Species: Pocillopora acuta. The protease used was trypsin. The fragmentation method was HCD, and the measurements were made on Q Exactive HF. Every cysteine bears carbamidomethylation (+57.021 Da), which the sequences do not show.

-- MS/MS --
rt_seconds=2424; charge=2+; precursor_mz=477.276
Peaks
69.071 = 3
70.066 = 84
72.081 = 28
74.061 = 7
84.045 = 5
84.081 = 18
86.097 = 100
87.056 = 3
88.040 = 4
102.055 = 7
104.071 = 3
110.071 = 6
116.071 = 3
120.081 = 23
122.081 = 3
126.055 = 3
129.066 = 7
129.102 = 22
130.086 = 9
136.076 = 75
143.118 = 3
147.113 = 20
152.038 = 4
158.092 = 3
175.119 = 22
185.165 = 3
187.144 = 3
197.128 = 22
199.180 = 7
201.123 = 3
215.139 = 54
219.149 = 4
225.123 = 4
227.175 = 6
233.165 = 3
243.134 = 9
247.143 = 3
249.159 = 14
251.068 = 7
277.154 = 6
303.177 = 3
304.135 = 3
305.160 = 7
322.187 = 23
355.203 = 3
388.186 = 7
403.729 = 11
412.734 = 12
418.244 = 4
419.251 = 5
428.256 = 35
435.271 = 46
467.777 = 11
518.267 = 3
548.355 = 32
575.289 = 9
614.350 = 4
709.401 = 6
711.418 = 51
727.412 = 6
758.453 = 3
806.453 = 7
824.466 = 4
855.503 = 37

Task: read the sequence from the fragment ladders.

Neutral precursor mass: 952.537 Da, from m/z 477.276 at charge 2+.

y series, C-terminal residue first, counted from water plus a proton (19.018):
y1 175.119: +156.101 = R
y2 322.187: +147.068 = F
y3 435.271: +113.084 = L/I
y4 548.355: +113.084 = L/I
y5 711.418: +163.063 = Y
From the end of the y ladder to the whole peptide (MH+): 242.13 = a gap that could be E + L/I, or K + N

The steps fix [242.13]YLLFR, where a mass stands for residues that they leave open. Leu and Ile weigh the same, so both are written L.

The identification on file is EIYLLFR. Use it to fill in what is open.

EI accounts for the 242.13 gap (calc. 242.127).
Peptide mass: 952.538 Da (calculated).

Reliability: high, 99%
Fragment ions:
m/z 175.12: y1
m/z 322.19: y2
m/z 435.27: y3
m/z 548.36: y4
m/z 711.42: y5
m/z 243.13: b2
m/z 158.09: y1-NH3
m/z 305.16: y2-NH3
m/z 418.24: y3-NH3
m/z 225.12: b2-H2O
m/z 388.19: b3-H2O
m/z 614.35: b5-H2O
m/z 102.06: a1
m/z 215.14: a2
m/z 199.18: LL-CO internal
m/z 227.18: LL internal
m/z 249.16: IY-CO internal
m/z 277.15: IY internal
m/z 84.05: Imm-E-H2O
m/z 86.10: Imm-L/I
m/z 120.08: Imm-F
m/z 136.08: Imm-Y